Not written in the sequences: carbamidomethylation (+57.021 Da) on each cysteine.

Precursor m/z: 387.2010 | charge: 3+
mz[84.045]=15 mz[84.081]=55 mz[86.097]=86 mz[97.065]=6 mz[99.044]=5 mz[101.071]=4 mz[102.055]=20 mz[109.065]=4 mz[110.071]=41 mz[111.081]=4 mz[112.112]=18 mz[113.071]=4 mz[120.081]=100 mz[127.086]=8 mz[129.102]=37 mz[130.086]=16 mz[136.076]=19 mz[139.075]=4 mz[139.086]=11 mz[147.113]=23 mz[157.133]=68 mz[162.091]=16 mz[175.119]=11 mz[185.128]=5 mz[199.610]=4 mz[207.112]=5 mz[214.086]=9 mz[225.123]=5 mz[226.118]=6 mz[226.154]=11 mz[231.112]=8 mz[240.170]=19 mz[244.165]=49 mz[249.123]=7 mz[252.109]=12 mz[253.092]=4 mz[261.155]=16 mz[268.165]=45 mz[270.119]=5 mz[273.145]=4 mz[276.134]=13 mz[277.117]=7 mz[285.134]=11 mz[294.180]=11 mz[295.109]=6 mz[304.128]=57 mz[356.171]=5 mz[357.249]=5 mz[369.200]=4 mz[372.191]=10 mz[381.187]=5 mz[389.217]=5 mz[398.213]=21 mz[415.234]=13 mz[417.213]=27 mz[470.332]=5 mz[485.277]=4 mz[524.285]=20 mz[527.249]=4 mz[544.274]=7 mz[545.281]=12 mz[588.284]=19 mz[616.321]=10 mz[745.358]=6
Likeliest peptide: [Delta:H(2)C(2)]-LQFEAFHNK
Estimated confidence: 90%
Mods: an acetaldehyde adduct on the N-terminus
Calculated mass: 1158.5822 Da
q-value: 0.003
Protein match: Lysosome-associated membrane glycoprotein 5 (AaeL_AAEL010765, A0A1S4FRC1)
Location: 248-256
Measured neutral mass: 1158.581 Da
Peak labels:
ion	m/z
imm. E-H2O	84.045
imm. K-NH3	84.081
imm. L/I	86.097
imm. Q	101.071
imm. E	102.055
imm. H	110.071
a1	112.112
imm. F	120.081
y1-H2O	129.102
y1-NH3	130.086
y1	147.113
y3^2+	199.610
a2	240.170
y6^3+	249.123
int. HN	252.109
y2	261.155
b2	268.165
y4^2+	273.145
int. QF	276.134
int. FE	277.117
int. FH	285.134
int. AFH	356.171
y3-NH3	381.187
y3	398.213
b3	415.234
b4-NH3	527.249
b4	544.274
y4	545.281
y5	616.321
y6	745.358

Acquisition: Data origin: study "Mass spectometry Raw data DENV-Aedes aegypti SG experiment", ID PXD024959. Organisms in this study: Aedes aegypti and Dengue virus. Enzyme used for proteolysis: trypsin.